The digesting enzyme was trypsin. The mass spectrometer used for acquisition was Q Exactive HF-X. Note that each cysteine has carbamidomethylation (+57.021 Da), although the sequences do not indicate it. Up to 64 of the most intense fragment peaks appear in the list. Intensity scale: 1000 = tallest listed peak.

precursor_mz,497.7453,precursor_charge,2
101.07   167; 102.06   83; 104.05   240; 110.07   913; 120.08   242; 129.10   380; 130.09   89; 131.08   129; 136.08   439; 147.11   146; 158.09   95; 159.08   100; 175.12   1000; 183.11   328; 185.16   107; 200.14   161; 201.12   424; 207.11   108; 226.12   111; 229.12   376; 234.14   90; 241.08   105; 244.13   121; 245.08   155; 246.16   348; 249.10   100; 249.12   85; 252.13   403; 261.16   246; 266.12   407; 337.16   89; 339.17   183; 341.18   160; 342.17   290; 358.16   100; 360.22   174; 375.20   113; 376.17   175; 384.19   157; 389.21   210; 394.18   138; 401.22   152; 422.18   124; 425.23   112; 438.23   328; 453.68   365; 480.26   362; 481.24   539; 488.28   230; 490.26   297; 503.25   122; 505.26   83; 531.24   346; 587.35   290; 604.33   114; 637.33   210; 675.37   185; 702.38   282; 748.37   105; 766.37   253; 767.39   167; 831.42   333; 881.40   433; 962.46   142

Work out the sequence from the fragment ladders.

Taking the precursor at m/z 497.7453 with its charge of 2+, we get a neutral mass of 993.476 Da.

y series read C-terminus first; origin at water plus a proton (19.018):
y1 147.11: +128.09 = K
y2 261.16: +114.05 = N
y ion 389.21: +128.05 = tentatively Q, or A + G, order unknown
y ion 490.26: +101.05 = T
y ion 637.33: +147.07 = F
y ion 766.37: +129.04 = E
y ion 881.40: +115.03 = D
From the last y ion to the whole peptide (MH+): 113.08 = L/I

b ladder from the N-terminus, baseline proton = 1.007:
b2 229.12: +228.11 = tentatively D + L/I, or E + V, or M + P, order unknown
b3 358.16: +129.04 = E

From these steps alone: LDEFT{128.05}NK. L is written for L/I.

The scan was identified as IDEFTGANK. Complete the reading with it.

GA weighs 128.059, for the gap of 128.05.
Peptide mass: 993.477 Da (calculated).

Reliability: very high
Assignments:
- 147.11: y1
- 261.16: y2
- 389.21: y4
- 490.26: y5
- 637.33: y6
- 766.37: y7
- 881.40: y8
- 229.12: b2
- 358.16: b3
- 129.10: y1-H2O
- 130.09: y1-NH3
- 244.13: y2-NH3
- 201.12: a2
- 102.06: imm(E)
- 120.08: imm(F)